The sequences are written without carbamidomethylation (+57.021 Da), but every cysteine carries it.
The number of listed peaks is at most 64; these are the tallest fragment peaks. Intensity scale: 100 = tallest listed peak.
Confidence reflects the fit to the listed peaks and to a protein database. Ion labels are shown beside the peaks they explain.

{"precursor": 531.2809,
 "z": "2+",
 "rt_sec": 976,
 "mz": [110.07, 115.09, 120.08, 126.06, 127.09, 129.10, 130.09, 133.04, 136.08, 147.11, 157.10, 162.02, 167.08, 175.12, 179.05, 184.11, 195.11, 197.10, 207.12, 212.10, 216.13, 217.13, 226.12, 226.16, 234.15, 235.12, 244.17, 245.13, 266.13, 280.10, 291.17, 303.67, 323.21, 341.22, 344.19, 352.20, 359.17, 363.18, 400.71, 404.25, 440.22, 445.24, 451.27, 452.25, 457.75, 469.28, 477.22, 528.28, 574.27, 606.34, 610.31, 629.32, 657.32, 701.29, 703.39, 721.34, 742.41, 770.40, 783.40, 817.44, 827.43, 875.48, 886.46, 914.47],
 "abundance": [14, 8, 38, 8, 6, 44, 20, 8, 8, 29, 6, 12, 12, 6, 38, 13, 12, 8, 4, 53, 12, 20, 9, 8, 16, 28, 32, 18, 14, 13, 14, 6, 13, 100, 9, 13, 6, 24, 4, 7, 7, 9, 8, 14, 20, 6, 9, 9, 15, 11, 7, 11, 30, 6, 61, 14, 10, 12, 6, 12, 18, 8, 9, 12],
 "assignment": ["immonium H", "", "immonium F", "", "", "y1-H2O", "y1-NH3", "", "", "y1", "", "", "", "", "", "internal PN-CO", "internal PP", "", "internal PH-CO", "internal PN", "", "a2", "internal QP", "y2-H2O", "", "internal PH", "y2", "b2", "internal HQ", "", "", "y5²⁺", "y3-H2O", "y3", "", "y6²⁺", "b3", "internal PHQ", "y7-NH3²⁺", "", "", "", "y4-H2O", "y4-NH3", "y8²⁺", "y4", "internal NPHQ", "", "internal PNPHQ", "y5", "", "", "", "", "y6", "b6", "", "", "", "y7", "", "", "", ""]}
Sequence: FPNPHQPPK
Estimated confidence: almost certain
Close rivals: n/a
Calculated mass: 1060.5454 Da
Precursor error: +1.7 ppm
Matched intensity: 67%
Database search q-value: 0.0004
Taxon: Homo sapiens
Neutral mass: 1060.547 Da
Order taken from the database: none

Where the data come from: The sample derives from Homo sapiens. Sample conditions: material: sputum. enzyme=trypsin. Acquisition was done on Q Exactive HF.